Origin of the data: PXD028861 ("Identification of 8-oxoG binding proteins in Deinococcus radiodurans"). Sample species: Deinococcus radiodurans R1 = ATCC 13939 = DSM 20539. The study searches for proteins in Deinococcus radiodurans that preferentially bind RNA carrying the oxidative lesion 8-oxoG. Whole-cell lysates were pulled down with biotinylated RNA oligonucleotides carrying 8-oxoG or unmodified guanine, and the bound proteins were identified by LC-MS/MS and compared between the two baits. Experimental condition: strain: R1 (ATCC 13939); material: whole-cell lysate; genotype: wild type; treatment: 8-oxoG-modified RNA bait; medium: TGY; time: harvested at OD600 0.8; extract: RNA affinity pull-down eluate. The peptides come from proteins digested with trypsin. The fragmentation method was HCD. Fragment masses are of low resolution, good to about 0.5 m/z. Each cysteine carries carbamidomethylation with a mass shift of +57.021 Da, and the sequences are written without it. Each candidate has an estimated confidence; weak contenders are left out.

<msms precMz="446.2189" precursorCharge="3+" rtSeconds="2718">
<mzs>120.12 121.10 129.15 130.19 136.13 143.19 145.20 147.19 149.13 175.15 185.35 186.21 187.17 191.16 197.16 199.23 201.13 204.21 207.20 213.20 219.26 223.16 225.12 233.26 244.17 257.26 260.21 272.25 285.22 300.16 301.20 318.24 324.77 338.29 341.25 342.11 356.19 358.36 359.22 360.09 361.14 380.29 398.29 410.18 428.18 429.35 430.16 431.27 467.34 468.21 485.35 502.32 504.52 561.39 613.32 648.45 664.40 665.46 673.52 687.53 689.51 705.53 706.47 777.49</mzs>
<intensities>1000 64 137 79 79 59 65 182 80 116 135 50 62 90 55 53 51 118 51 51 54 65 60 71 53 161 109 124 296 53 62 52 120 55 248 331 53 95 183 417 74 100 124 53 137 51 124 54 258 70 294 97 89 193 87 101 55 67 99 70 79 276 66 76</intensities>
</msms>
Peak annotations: 147.19 [y1]; 204.21 [y2]; 341.25 [y3]; 561.39 [y5]; 648.45 [y6]; 324.77 [y6(2+)]; 705.53 [y7]; 285.22 [b2]; 143.19 [b2(2+)]; 398.29 [b3]; 485.35 [b4]; 689.51 [b6]; 129.15 [y1-18]; 187.17 [y2-17]; 467.34 [b4-18]; 257.26 [a2]; 120.12 [immonium F]; 136.13 [immonium Y]; 468.21 [b4-18 isotope]; 706.47 [y7 isotope]
Likeliest peptide: HFISFGSGYHGK (0.99)
Formula: C63H85N17O16; Intensity explained: 49%; Source protein: Ornithine aminotransferase, putative (DR_1415, Q9RUH1); Organism: Deinococcus radiodurans; Precursor neutral mass: 1335.635 Da